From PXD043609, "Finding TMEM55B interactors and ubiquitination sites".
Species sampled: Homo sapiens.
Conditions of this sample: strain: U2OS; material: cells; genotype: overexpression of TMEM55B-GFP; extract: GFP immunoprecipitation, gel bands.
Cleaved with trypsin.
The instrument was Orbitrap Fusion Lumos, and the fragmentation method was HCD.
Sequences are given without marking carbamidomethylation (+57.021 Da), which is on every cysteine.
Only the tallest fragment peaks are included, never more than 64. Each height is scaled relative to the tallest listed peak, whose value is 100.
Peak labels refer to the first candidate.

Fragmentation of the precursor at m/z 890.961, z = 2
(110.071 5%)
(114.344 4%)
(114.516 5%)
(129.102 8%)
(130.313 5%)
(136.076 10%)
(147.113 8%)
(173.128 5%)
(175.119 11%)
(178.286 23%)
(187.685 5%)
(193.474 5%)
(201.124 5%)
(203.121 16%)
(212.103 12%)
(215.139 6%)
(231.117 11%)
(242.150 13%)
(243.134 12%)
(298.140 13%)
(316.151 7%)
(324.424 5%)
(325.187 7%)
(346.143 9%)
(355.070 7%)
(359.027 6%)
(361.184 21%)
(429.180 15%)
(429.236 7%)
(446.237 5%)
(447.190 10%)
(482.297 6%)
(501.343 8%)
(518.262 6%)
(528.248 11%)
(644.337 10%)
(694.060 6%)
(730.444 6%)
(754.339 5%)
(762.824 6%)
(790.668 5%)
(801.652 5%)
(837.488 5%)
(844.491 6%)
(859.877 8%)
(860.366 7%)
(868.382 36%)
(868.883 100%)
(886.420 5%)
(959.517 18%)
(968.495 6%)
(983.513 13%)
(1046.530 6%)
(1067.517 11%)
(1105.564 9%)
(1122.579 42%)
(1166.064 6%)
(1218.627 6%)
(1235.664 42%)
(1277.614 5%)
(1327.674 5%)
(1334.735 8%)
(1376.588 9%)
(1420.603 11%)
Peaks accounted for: {"y1": 147.113, "y4": 501.343, "y6": 730.444, "y7": 844.491, "y8": 959.517, "y9": 1122.579, "y10": 1235.664, "y11": 1334.735, "b2": 231.117, "b3": 346.143, "b4": 447.190, "y1-H2O": 129.102, "y9-NH3": 1105.564, "y10-NH3": 1218.627, "b4-H2O": 429.180, "b5-H2O": 528.248, "a2": 203.121, "int. VDT-H2O": 298.140, "int. VDT": 316.151, "int. DTVL": 429.236, "imm(Y)": 136.076}
Interpretation: MVDTVLYDNTQLQLK
Match confidence: 0.99
Modified residues: none
Molecular formula: C78H129N19O26S
Calculated mass: 1779.9077 Da
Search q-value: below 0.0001
Taxon: Homo sapiens
Observed mass: 1779.907 Da
Order taken from the database: M1-V2, T10-Q11, L12-L14